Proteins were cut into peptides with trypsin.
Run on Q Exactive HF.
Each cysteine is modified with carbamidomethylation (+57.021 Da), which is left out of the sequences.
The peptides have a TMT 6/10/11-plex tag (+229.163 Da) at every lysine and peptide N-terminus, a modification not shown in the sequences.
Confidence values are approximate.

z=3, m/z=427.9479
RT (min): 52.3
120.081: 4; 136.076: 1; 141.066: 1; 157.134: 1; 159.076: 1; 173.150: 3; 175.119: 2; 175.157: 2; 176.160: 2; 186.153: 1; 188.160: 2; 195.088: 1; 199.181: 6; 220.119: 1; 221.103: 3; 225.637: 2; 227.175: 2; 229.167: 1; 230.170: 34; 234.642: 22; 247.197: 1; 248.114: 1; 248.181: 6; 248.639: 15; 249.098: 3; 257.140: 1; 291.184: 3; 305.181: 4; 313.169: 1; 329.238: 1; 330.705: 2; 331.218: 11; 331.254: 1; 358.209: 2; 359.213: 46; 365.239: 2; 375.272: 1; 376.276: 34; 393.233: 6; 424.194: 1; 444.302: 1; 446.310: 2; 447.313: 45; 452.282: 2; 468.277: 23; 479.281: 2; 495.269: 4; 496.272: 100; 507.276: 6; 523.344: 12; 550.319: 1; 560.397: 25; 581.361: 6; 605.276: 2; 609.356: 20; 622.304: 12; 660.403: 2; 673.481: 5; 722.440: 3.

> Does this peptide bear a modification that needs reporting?
No, none.

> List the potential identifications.
- EHLLLAK (0.98)

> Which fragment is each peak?
b2+: 496.272
b1+: 359.213
y2+: 447.313
tag ion: 230.170
y1+: 376.276
y3+: 560.397
a2+: 468.277
b3+: 609.356
b2++: 248.639
a1+: 331.218
a3+: 581.361
int. LL-CO: 199.181
y4+: 673.481
b3++: 305.181
b4+: 722.440
int. LL: 227.175

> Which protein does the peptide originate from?
Elongation factor Tu, mitochondrial (Tufm, Q8BFR5), residues 163 to 169.